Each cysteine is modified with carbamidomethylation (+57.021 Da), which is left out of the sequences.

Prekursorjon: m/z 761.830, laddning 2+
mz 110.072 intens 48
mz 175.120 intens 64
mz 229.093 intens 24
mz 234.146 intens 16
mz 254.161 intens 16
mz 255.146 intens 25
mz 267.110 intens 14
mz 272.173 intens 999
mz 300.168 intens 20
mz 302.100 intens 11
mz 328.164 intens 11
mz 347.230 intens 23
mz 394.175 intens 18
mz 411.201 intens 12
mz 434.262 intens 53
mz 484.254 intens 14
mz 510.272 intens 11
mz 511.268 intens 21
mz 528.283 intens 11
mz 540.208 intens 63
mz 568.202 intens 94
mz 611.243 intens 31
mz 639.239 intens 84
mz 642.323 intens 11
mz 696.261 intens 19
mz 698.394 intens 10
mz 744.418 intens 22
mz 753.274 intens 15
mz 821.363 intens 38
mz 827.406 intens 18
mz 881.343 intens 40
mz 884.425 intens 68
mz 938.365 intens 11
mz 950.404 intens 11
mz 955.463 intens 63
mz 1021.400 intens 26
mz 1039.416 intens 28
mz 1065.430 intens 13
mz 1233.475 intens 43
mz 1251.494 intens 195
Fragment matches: 110.072 (immonium H), 175.120 (y1), 254.161 (y2-H2O), 255.146 (y2-NH3), 267.110 (internal EH), 272.173 (y2), 302.100 (b3), 484.254 (y4), 540.208 (a5), 568.202 (b5), 611.243 (a6), 639.239 (b6), 642.323 (y6), 696.261 (b7), 827.406 (y8), 881.343 (b9), 884.425 (y9), 938.365 (b10), 955.463 (y10), 1021.400 (b11-H2O), 1039.416 (b11), 1233.475 (b13-H2O), 1251.494 (b13)
Interpretation: ADDEHAGGQGTPDPR
Assignment confidence: 99%
Modified residues: none
Formula: C60H91N21O26
Bond coverage: 9 of 14
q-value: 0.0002
Precursor neutral mass: 1521.645 Da
Residues whose order the peaks leave open: A1-D3, E4-H5, G8-Q9, P12-D13

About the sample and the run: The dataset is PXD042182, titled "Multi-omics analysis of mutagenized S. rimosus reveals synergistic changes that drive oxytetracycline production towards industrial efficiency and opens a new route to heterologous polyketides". Sample source (organism): Streptomyces rimosus subsp. rimosus. Sample conditions: material: cells. The digest was prepared with trypsin. Measured on Q Exactive HF. Note that fragments of known charge are reported as if singly charged.